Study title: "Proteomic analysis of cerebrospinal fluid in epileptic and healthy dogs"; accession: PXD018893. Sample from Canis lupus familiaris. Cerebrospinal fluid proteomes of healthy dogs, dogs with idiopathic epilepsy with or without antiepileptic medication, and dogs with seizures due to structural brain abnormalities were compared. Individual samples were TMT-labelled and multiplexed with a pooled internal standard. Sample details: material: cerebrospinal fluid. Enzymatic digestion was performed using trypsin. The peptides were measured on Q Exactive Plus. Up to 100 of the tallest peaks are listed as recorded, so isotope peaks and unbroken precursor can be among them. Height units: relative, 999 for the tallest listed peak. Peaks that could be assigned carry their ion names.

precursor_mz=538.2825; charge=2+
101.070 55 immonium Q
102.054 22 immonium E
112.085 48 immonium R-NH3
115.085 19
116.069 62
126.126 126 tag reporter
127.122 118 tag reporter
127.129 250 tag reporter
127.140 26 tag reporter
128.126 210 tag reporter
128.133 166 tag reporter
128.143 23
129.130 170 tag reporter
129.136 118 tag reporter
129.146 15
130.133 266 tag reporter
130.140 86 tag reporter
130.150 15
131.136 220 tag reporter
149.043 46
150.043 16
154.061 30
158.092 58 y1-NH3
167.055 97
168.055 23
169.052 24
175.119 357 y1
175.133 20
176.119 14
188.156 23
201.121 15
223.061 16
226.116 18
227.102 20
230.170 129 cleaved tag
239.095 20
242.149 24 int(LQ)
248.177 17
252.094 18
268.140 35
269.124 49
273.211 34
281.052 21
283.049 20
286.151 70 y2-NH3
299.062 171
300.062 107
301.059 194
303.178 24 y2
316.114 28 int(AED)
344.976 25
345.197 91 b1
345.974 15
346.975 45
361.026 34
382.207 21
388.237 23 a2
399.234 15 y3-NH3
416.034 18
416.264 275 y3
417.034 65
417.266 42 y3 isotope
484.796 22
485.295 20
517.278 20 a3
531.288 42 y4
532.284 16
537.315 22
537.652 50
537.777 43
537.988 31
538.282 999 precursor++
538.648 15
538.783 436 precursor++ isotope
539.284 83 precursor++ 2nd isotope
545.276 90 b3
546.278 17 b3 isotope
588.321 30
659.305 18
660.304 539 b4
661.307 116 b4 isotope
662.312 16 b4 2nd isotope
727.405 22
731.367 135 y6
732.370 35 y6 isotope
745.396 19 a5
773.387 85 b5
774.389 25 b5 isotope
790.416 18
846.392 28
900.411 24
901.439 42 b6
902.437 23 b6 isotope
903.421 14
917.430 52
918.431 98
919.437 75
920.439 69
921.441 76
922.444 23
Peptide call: [TMT6plex]-DAEDLQR, 0.90
Formula: C41[13C]4H75N12[15N]O17; Monoisotopic mass: 1074.5508 Da; Error: -0.4 ppm; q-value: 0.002; Measured neutral mass: 1074.550 Da; Order not shown by the fragments: A2-E3